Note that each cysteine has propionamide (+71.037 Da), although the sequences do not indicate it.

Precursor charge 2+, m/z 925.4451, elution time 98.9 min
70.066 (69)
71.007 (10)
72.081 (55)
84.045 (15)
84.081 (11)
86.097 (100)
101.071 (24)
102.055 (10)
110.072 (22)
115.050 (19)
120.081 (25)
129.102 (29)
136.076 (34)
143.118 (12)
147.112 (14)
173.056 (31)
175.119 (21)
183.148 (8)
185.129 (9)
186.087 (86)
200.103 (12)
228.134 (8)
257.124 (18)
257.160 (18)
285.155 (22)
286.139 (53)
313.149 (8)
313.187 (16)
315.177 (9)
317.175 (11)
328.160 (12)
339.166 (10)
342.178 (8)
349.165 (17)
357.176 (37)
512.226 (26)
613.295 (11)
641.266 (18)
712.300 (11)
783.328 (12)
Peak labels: 175.119: y1, 349.165: y2, 512.226: y3, 641.266: y4, 712.300: y5, 173.056: b1, 286.139: b2, 357.176: b3, 613.295: b5, 339.166: b3-H2O, 185.129: int(LA), 200.103: int(AQ), 228.134: int(QV), 257.124: int(QQ), 313.187: int(LAQ), 328.160: int(AQQ), 72.081: immonium V, 84.045: immonium E-H2O, 86.097: immonium L/I, 101.071: immonium Q, 102.055: immonium E, 136.076: immonium Y
Candidate sequences: {"(carb)-ELAQQVQQVAAEYCR": "probable, 90%"}
Modifications: carbamylation on the N-terminus | Formula: C77H124N24O27S | Theoretical neutral mass: 1848.8788 Da | Backbone bonds with an ion: 9 of 14

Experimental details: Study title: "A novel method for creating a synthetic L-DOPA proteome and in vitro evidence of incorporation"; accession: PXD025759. Sample origin: Homo sapiens. Sample conditions: strain: SH-SY5Y; material: cell lysate tryptic digest (pooled, untreated cells); treatment: none (unconverted control digest); dose: none. Digestion: trypsin. Spectrometer: Q Exactive.